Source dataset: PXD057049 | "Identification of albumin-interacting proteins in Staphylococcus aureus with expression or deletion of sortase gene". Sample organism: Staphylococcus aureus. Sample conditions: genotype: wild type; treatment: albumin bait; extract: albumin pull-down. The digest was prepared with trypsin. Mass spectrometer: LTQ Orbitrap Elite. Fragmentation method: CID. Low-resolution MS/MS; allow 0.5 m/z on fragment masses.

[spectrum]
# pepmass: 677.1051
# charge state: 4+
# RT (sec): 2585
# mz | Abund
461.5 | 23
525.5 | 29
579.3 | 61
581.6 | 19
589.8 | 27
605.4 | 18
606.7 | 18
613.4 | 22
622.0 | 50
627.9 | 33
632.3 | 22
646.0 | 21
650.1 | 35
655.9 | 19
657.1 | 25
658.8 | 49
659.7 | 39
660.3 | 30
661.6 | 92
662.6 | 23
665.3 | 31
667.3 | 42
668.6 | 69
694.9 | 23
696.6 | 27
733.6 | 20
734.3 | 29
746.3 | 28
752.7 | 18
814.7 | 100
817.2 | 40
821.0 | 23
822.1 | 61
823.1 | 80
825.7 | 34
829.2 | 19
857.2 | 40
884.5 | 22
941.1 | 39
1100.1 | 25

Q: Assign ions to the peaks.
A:
579.3,y5
825.7,y7
829.2,y14²⁺
461.5,b8²⁺
525.5,b9²⁺
646.0,b11²⁺
696.6,b12²⁺
746.3,b13²⁺
941.1,b16²⁺
627.9,b16³⁺
660.3,y6-H2O
589.8,b15³⁺ or y15-H2O³⁺

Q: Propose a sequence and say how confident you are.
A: HKPKATEEQLKTVM(ox)ENFVAFVDK
P(correct): 99%

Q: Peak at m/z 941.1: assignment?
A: The peak at m/z 941.1 is b16²⁺: the first 16 residues (HKPKATEEQLKTVMEN), charge 2+.